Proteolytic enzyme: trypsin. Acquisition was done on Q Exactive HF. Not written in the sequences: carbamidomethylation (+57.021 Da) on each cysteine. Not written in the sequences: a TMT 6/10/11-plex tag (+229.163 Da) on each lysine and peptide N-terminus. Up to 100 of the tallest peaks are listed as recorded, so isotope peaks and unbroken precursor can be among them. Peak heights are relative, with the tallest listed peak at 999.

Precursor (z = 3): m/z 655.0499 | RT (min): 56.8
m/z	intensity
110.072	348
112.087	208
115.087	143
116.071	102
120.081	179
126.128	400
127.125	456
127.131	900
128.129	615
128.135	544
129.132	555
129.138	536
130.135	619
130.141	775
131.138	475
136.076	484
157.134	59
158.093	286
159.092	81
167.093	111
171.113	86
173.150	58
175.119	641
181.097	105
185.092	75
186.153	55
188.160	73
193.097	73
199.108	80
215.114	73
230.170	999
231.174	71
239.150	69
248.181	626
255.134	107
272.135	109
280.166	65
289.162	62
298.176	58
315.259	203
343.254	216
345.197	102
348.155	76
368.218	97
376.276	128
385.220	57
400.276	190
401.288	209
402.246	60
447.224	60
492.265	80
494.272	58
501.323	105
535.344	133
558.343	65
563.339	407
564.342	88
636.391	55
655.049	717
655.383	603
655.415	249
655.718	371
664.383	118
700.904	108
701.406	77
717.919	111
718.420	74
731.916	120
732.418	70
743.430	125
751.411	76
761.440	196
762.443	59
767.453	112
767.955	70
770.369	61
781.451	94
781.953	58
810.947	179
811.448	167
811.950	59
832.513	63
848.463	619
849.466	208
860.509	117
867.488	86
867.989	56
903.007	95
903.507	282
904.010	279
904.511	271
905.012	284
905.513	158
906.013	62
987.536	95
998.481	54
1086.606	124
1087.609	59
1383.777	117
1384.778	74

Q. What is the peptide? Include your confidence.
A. IGYPTVVRPSYVLGGR (prob. 99%)

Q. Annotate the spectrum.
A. 175.119 = y1 | 289.162 = y3 | 402.246 = y4 | 664.383 = y6 | 751.411 = y7 | 848.463 = y8 | 700.904 = y13^2 | 810.947 = y15^2 | 343.254 = b1 | 400.276 = b2 | 563.339 = b3 | 761.440 = b5 | 860.509 = b6 | 558.343 = b8^2 | 731.916 = b11^2 | 781.451 = b12^2 | 158.093 = y1-NH3 | 215.114 = y2-NH3 | 272.135 = y3-NH3 | 385.220 = y4-NH3 | 987.536 = y9-NH3 | 494.272 = y9-NH3^2 | 1086.606 = y10-NH3 | 1383.777 = y13-NH3 | 743.430 = b5-H2O | 315.259 = a1 | 535.344 = a3 | 832.513 = a6 | 655.049 = parent^3 | 171.113 = internal LG | 181.097 = internal PT-H2O | 185.092 = internal PS | 199.108 = internal PT | 280.166 = internal PTV-H2O | 298.176 = internal PTV | 348.155 = internal PSY | 447.224 = internal PSYV | 112.087 = R-NH3 immonium | 136.076 = Y immonium | 230.170 = whole tag | 126.128 = reporter ion | 127.125 = reporter ion | 127.131 = reporter ion | 128.129 = reporter ion | 128.135 = reporter ion | 129.132 = reporter ion | 129.138 = reporter ion | 130.135 = reporter ion | 130.141 = reporter ion | 131.138 = reporter ion | 231.174 = whole tag isotope | 564.342 = b3 isotope | 655.383 = parent^3 isotope | 655.718 = parent^3 2nd isotope | 701.406 = y13^2 isotope | 732.418 = b11^2 isotope | 762.443 = b5 isotope | 781.953 = b12^2 isotope | 811.448 = y15^2 isotope | 811.950 = y15^2 2nd isotope | 849.466 = y8 isotope | 1087.609 = y10-NH3 isotope | 1384.778 = y13-NH3 isotope

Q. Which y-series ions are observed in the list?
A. y1, y3, y4, y6, y7, y8, y13 and y15.

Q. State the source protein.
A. Carbamoyl phosphate synthase large chain (carB, Q31QC6), residues 730 to 745.

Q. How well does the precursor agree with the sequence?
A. Since the calculated m/z is 655.0491, the error works out to +1.3 ppm.

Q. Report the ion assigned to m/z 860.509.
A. m/z 860.509 is labelled b6, which refers to the first 6 residues (IGYPTV), charge 1+.